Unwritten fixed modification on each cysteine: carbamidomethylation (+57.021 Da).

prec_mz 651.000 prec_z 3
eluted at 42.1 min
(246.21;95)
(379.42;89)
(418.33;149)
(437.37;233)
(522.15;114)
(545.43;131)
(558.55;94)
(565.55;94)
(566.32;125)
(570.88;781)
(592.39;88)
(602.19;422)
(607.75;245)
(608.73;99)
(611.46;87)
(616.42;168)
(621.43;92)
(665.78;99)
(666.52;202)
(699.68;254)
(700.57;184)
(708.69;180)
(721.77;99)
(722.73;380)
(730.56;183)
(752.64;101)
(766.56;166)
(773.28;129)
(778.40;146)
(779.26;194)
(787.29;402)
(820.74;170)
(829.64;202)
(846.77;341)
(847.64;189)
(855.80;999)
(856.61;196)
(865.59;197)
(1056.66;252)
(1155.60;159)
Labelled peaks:
- 855.80: y14^2
- 570.88: y14^3
- 787.29: y13^2
- 722.73: b12^2
- 437.37: y7^2
- 829.64: b14^2
- 779.26: b13^2
- 730.56: y12^2
- 665.78: b11^2 or y11^2
- 621.43: y5 or b5
ID: LQHLENELTHDIITKF
P(correct): 0.99
Other contenders: -
Calculated monoisotopic mass: 1950.0211 Da | Bonds covered: 7 of 15 | Protein match: Alpha-1-antitrypsin (SERPINA1, P01009) | Observed mass: 1949.978 Da | Cleavage: one end was not made by the enzyme

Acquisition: Material from Homo sapiens was analysed. Proteins were proteolysed with trypsin. The fragmentation method was CID, and the measurements were made on LTQ Orbitrap. Fragment tolerance: 0.5 m/z.